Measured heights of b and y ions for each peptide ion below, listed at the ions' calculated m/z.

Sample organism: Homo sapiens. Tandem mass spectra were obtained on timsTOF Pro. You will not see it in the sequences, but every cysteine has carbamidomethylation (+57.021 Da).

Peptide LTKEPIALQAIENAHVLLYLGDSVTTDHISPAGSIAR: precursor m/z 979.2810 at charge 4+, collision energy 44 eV
215.139:18.6 = b2
343.234:29.7 = b3
436.253:11.0 = y9^2
472.277:56.8 = b4
503.294:40.7 = y5
504.783:39.8 = y10^2
533.319:9.3 = b10^2
562.296:79.6 = y11^2
574.331:33.1 = y6
612.820:42.4 = y12^2
663.344:42.4 = y13^2
671.383:51.7 = y7
682.413:19.5 = b6
712.878:44.1 = y14^2
753.451:17.8 = b7
758.416:38.1 = y8
815.452:43.2 = b15^2
842.418:61.9 = y17^2
864.986:51.7 = b16^2
866.535:23.7 = b8
871.500:9.3 = y9
898.961:33.1 = y18^2
921.528:39.8 = b17^2
978.070:40.7 = b18^2
980.492:100.0 = y19^2
1008.559:43.2 = y10
1037.034:33.1 = y20^2
1065.630:27.1 = b10
1093.576:28.0 = y21^2
1143.110:9.3 = y22^2
1144.654:31.3 = b21^2
1202.168:40.7 = b22^2
1247.158:31.3 = y24^2
1425.243:18.6 = y27^2
1511.781:8.5 = y15

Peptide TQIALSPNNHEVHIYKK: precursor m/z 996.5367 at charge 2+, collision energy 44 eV
275.208:100.0 = y2
343.198:12.5 = b3
414.235:83.7 = b4
438.271:48.8 = y3
527.319:73.7 = b5
551.355:55.0 = y4
614.351:28.8 = b6
688.414:63.8 = y5
787.482:52.5 = y6
825.446:43.8 = b8
1076.548:35.0 = b10
1167.627:28.8 = y9
1205.591:48.8 = b11
1378.723:30.0 = y11
1465.755:35.0 = y12

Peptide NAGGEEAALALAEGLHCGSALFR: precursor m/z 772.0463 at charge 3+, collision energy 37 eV
322.187:69.3 = y2
474.229:42.7 = y8^2
558.215:28.2 = b6
593.341:9.7 = y5
623.803:37.9 = y11^2
629.253:50.0 = b7
650.362:8.9 = y6
659.322:54.1 = y12^2
715.864:44.4 = y13^2
751.383:56.4 = y14^2
807.925:25.8 = y15^2
810.393:25.0 = y7
843.443:46.8 = y16^2
878.962:46.0 = y17^2
884.411:8.1 = b10
943.483:100.0 = y18^2
1060.536:25.0 = y9
1065.026:19.4 = y21^2
1117.557:9.7 = y10
1614.842:20.2 = y15

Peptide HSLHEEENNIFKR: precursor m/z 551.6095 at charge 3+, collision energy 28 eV
302.646:28.3 = b5^2
338.182:71.7 = b3
367.167:23.0 = b6^2
396.230:46.0 = y6^2
431.688:8.9 = b7^2
450.282:100.0 = y3
475.241:21.2 = b4
488.710:64.6 = b8^2
525.272:33.6 = y8^2
545.731:23.0 = b9^2
563.366:47.8 = y4
604.284:46.0 = b5
658.323:55.8 = y10^2
677.409:11.5 = y5
714.865:9.7 = y11^2
733.326:11.5 = b6
739.855:58.4 = b12^2
758.381:36.3 = y12^2
791.452:38.1 = y6
862.369:10.6 = b7
920.495:18.6 = y7

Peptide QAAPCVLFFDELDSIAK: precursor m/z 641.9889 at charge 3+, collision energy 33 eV
218.150:55.7 = y2
267.150:15.3 = y5^2
271.140:96.9 = b3
331.234:45.0 = y3
368.193:20.6 = b4
418.266:61.1 = y4
519.261:43.5 = y9^2
528.224:93.9 = b5
533.293:86.3 = y5
627.292:77.1 = b6
646.377:42.0 = y6
740.376:60.3 = b7
775.420:88.5 = y7
827.413:59.5 = y14^2
887.444:31.3 = b8
890.447:59.5 = y8
1037.515:100.0 = y9
1184.583:32.8 = y10
1297.667:17.6 = y11

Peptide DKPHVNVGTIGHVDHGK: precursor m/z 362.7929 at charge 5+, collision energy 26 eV
244.129:50.6 = b2
341.182:63.5 = b3
341.193:89.4 = y3
346.180:80.0 = b6^2
346.677:75.3 = y6^2
375.188:49.4 = y7^2
456.220:62.4 = y4
478.241:100.0 = b4
531.291:25.9 = b10^2
555.289:55.3 = y5
560.299:29.4 = y11^2
577.309:23.5 = b5
691.352:24.7 = b6
692.347:24.7 = y6
749.369:32.9 = y7

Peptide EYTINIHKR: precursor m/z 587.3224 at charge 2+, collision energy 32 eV
293.113:22.1 = b2
303.214:25.7 = y2
394.161:45.4 = b3
440.273:69.1 = y3
553.357:32.1 = y4
667.400:100.0 = y5
734.372:19.7 = b6
780.484:23.7 = y6
871.431:26.5 = b7
881.532:38.2 = y7
999.526:16.5 = b8
1044.595:10.0 = y8

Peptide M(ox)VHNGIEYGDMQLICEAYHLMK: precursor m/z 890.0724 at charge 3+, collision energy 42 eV
247.111:18.5 = b2
278.153:46.3 = y2
384.170:98.1 = b3
391.237:36.1 = y3
446.223:37.0 = y7^2
498.213:54.6 = b4
509.227:39.8 = b9^2
526.239:95.4 = y8^2
528.296:43.5 = y4
555.234:59.3 = b5
566.740:76.9 = b10^2
582.781:75.9 = y9^2
632.260:54.6 = b11^2
639.323:91.7 = y10^2
668.318:36.1 = b6
691.360:41.7 = y5
696.290:50.0 = b12^2
703.352:37.0 = y11^2
752.832:66.7 = b13^2
762.397:70.4 = y6
768.872:72.2 = y12^2
797.361:52.8 = b7
854.896:22.2 = y14^2
889.389:63.9 = b15^2
891.439:100.0 = y7
960.424:44.4 = b8
1000.949:31.5 = y16^2
1017.446:50.0 = b9
1051.470:38.0 = y8
1132.473:40.7 = b10
1143.024:31.5 = y19^2
1164.554:76.9 = y9
1261.552:50.0 = b21^2
1263.513:24.1 = b11
1277.638:11.1 = y10
1391.572:23.1 = b12
1405.697:27.8 = y11

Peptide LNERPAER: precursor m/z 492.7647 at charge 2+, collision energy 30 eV
228.134:77.6 = b2
304.162:29.8 = y2
357.177:10.6 = b3
375.199:48.9 = y3
472.251:87.3 = y4
513.278:100.0 = b4
610.331:25.5 = b5
628.353:37.2 = y5
681.368:22.3 = b6
810.410:59.6 = b7

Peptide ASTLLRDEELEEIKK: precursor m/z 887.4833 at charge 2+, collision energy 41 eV
275.208:61.4 = y2
388.292:56.9 = y3
517.334:15.7 = y4
642.393:36.6 = b6
759.461:7.2 = y6
886.463:70.6 = b8
888.504:100.0 = y7
1015.505:6.5 = b9
1128.589:6.5 = b10
1132.573:30.7 = y9
1257.632:6.5 = b11
1386.675:27.4 = b12
1499.759:15.0 = b13

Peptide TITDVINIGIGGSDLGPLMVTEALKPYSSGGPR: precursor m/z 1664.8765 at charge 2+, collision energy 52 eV
386.215:84.5 = y4
530.282:14.1 = b5
560.279:62.0 = y6
643.366:100.0 = b6
820.395:49.3 = y8
870.493:36.6 = b8
1356.701:47.9 = b14
1362.701:14.1 = y13